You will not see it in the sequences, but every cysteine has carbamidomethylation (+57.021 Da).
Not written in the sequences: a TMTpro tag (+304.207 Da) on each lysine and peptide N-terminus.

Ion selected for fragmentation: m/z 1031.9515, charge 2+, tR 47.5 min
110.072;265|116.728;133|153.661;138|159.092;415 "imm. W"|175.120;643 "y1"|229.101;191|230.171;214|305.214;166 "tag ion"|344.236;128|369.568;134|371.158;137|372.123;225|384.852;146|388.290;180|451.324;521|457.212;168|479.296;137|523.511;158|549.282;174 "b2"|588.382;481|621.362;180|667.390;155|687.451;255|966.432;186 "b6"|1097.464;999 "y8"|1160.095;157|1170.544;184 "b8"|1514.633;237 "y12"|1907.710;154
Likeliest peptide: EDSQSDGFWWACDR (highly likely, 90%)
Mods: only the fixed ones
Elemental formula: C83[13C]7H124N22[15N]2O30S
Calculated mass: 2061.8811 Da
Share of listed intensity explained: 41%
Protein: High affinity cAMP-specific and IBMX-insensitive 3',5'-cyclic phosphodiesterase 8B (Pde8b, E9Q4S1)
Residues: 121-134
Protein's organism: Mus musculus
Neutral mass: 2061.888 Da

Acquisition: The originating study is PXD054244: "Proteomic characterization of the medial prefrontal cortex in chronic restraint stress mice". The analysed material came from Mus musculus. Sample details: material: medial prefrontal cortex. Proteins were proteolysed with trypsin. The instrument was Orbitrap Fusion Lumos.